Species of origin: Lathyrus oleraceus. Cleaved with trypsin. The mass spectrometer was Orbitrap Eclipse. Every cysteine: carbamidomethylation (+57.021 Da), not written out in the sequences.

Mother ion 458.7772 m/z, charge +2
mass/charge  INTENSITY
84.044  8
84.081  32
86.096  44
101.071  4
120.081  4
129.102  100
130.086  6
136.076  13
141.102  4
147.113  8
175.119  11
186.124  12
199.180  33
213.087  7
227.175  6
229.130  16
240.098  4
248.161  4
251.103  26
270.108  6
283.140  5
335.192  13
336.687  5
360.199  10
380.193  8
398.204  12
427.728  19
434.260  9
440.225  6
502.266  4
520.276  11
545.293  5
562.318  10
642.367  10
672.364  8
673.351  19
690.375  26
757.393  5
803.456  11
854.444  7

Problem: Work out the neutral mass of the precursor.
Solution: That works out to 915.540 Da: (m/z − 1.00728) × 2.

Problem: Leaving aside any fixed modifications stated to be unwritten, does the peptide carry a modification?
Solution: No, none.

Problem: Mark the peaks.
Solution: 84.044 is immonium Q-NH3 | 84.081 is immonium K-NH3 | 86.096 is immonium L/I | 101.071 is immonium Q | 129.102 is y1-H2O | 130.086 is y1-NH3 | 147.113 is y1 | 199.180 is a2 | 227.175 is b2 | 248.161 is y2 | 335.192 is y3 | 336.687 is y6-H2O 2+ | 434.260 is y4 | 545.293 is y5-NH3 | 562.318 is y5 | 672.364 is y6-H2O | 673.351 is y6-NH3 | 690.375 is y6 | 803.456 is y7

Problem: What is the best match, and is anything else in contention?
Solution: LLQQVSTK
Certainty: 99%
Lower-ranked matches: none close
Probably mixed in: DYKIPDGKPANR, charge 3, m/z 458.58; its peaks: 175.119 is y1 | 360.199 is y3 | 520.276 is b4 | 642.367 is y6 | 757.393 is y7 | 854.444 is y8